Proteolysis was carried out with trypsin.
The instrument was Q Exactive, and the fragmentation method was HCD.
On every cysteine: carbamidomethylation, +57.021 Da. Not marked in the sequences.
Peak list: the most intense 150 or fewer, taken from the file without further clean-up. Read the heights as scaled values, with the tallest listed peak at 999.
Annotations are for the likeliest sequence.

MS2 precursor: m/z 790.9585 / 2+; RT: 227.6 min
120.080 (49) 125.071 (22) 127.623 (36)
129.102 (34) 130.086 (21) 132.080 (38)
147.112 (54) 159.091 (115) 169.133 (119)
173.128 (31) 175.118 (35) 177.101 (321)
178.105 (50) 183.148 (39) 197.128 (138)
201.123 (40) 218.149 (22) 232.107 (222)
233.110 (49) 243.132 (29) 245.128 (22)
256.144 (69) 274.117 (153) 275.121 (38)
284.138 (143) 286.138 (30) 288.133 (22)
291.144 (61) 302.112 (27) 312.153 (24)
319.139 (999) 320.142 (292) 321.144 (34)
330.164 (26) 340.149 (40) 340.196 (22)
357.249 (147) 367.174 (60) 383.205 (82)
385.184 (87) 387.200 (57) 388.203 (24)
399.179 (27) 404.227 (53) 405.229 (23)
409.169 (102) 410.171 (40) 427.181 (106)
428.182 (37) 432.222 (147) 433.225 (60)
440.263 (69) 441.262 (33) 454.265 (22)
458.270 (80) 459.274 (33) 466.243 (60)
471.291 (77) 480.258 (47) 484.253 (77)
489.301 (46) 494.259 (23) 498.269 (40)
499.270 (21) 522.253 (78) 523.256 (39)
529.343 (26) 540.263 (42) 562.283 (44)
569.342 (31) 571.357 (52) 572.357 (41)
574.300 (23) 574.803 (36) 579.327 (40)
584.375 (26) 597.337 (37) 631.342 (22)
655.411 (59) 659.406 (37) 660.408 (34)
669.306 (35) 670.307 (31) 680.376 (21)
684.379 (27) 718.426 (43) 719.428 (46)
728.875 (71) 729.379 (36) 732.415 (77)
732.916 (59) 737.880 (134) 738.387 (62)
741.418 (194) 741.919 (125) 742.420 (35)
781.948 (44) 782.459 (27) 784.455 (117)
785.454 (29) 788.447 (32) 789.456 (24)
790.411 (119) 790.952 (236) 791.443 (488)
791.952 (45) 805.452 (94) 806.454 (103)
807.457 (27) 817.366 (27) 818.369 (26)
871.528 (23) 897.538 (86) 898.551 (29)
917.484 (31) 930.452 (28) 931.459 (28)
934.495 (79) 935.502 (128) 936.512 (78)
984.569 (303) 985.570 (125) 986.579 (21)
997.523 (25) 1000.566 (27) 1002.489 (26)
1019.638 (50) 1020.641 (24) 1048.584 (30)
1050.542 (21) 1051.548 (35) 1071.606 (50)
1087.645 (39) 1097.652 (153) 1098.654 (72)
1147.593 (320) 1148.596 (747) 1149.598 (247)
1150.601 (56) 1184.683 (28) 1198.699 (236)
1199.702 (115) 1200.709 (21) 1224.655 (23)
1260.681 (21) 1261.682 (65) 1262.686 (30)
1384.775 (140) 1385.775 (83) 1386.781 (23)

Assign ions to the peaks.
y9 at 984.57; y11 at 1198.70; prec^2+ at 790.95; y13^2+ at 741.42; y10 at 1097.65; y3 at 357.25; y12 at 1384.78; b2 at 197.13; y9 13C at 985.57; y13^2+ 13C at 741.92; a2 at 169.13; y7 at 784.46; W immonium at 159.09; y11 13C at 1199.70; internal PWT at 385.18; y8 at 897.54; y12 13C at 1385.78; b3 at 383.21; y13-H2O^2+ at 732.42; b4 at 484.25; y4 at 471.29; y10 13C at 1098.65; y8-H2O^2+ at 440.26; b4-H2O at 466.24; internal PWT-H2O at 367.17; y6 at 655.41; y13-H2O^2+ 13C at 732.92; y1 at 147.11; prec-H2O^2+ at 781.95; b5-H2O at 579.33; internal PWTI at 498.27; b5 at 597.34; y13^2+ 13C2 at 742.42; y1-H2O at 129.10; a5 at 569.34; y7 13C at 785.45; y5 at 584.38; internal SIE at 330.16; b9 at 997.52; internal SIE-H2O at 312.15; y12 13C2 at 1386.78; b11 at 1224.66; y4-NH3 at 454.27; y11 13C2 at 1200.71; y1-NH3 at 130.09; y9 13C2 at 986.58; internal PWTI 13C at 499.27

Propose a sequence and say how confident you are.
VPWTISIEALNPIK
P(correct): 99%
Likely co-fragmented peptide: GIDILAESVAVTLGPK (2+), giving b3 at 286.14; y10 at 1000.57; y11 at 1071.61; y12 at 1184.68